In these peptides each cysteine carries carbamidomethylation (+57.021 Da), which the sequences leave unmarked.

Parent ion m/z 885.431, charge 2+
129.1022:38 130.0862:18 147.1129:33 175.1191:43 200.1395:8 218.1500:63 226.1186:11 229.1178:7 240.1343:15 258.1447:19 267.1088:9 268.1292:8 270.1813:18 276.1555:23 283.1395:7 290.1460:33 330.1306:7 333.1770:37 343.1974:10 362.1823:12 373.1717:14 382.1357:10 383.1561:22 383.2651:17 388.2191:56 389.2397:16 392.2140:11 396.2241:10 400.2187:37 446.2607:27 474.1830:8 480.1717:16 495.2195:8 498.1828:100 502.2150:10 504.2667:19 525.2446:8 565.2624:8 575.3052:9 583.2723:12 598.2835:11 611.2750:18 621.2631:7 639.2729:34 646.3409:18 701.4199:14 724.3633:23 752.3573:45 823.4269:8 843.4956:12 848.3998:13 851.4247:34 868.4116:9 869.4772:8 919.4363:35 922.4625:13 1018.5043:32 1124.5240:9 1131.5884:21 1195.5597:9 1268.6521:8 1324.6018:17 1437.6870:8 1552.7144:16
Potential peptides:
1) KEDEHLVASDAELDAK	very high
Modifications: none
Theoretical neutral mass: 1768.8479 Da
Bonds covered: 13 of 15
From protein: Islet cell autoantigen 1-like protein (ICA1L, Q8NDH6)
Neutral mass: 1768.847 Da
Stretches of unproven order: K1-E2, S9-D10
Fragment annotation:
129.1022: y1-H2O
130.0862: y1-NH3
147.1129: y1
200.1395: y2-H2O
218.1500: y2
229.1178: LD internal
240.1343: b2-H2O
258.1447: b2
267.1088: EH internal
333.1770: y3
373.1717: b3
382.1357: DEH internal
446.2607: y4
495.2195: DEHL internal
502.2150: b4
575.3052: y5
598.2835: b11++
611.2750: a5
621.2631: b5-H2O
639.2729: b5
646.3409: y6
724.3633: a6
752.3573: b6
823.4269: a7
848.3998: y8
851.4247: b7
919.4363: y9
922.4625: b8
1018.5043: y10
1124.5240: b10
1131.5884: y11
1195.5597: b11
1268.6521: y12
1324.6018: b12
1437.6870: b13
1552.7144: b14

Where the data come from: Sample: Homo sapiens. Conditions of this sample: clinical group: histologically normal; time: fetal; material: brain; extract: basic reversed-phase peptide fractionation; method: basic reversed-phase fractionation, LTQ Orbitrap Elite; fraction: 17. Peptides were produced with trypsin as the protease. For these spectra the fragmentation method was HCD.